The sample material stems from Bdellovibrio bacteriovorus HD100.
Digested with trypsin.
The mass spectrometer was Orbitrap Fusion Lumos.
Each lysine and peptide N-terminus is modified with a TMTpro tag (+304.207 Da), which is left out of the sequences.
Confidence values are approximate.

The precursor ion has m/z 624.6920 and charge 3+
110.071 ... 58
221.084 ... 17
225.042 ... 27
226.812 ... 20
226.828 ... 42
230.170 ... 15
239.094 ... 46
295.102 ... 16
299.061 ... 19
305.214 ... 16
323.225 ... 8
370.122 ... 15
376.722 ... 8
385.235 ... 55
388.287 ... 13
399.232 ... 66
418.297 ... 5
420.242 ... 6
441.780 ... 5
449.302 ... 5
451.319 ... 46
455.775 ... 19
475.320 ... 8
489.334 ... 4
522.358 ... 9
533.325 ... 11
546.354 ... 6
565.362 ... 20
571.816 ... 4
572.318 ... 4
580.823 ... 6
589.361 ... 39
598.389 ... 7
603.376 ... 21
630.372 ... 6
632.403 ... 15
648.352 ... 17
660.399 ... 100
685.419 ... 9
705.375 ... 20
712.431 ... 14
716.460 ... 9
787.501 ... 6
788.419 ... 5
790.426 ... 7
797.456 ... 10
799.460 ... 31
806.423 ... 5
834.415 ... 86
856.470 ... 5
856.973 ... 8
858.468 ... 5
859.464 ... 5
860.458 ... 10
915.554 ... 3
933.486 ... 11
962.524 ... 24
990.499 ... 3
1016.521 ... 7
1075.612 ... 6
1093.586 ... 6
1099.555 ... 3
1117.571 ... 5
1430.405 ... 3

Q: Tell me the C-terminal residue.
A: Lysine [K].

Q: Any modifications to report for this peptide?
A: None.

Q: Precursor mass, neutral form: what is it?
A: With 1.00728 as the proton mass, (m/z − 1.00728) × 3 = 1871.054 Da.

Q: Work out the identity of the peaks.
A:
451.32,y1 +K
565.36,y2 +N
712.43,y3 +F
799.46,y4 +S
962.52,y5 +Y
1075.61,y6 +L
475.32,b2 +GL
589.36,b3 +N
660.40,b4 +A
797.46,b5 +H
399.23,b5²⁺
455.78,b6²⁺ +L
580.82,b8²⁺ +YS
571.82,b8-H2O²⁺
632.40,a4
110.07,imm H
305.21,intact tag
572.32,b8-H2O²⁺ 13C

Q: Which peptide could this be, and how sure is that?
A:
- GLNAHLYSFNK (confidence 98%)

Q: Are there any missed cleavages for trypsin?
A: No missed sites.